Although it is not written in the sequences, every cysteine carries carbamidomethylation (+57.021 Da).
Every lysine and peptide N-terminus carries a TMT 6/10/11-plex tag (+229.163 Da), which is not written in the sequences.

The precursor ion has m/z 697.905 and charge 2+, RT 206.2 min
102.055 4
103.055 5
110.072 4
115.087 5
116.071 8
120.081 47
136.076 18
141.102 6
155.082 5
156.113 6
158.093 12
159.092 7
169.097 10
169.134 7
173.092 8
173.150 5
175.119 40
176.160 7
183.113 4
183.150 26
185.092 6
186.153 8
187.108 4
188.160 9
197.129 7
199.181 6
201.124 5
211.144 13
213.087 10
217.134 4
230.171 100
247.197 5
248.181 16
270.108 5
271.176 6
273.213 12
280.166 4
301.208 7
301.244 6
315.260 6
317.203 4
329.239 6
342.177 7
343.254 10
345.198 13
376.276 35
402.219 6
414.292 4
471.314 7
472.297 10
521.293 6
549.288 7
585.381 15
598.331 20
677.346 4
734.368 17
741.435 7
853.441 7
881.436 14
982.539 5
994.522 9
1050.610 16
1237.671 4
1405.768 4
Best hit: DGFQGFLLLR - secure
Mods: only the fixed ones
Backbone bonds with an ion: 8 of 9
Precursor neutral mass: 1393.795 Da
Residues the ladder does not order: none
Identified fragments: F immonium at 120.081; y1-NH3 at 158.093; y1 at 175.119; intact tag at 230.171; y2-NH3 at 271.176; a1 at 317.203; b1 at 345.198; b2 at 402.219; a3 at 521.293; b3 at 549.288; b4 at 677.346; b5 at 734.368; a6 at 853.441; b6 at 881.436; b7 at 994.522; y9 at 1050.610

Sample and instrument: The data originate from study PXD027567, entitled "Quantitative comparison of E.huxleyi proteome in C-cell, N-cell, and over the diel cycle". Sample source (organism): Emiliania huxleyi. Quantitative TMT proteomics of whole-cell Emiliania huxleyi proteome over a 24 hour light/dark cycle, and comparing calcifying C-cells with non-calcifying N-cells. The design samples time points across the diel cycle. Digestion: trypsin. Recorded with HCD fragmentation (instrument: Q Exactive HF).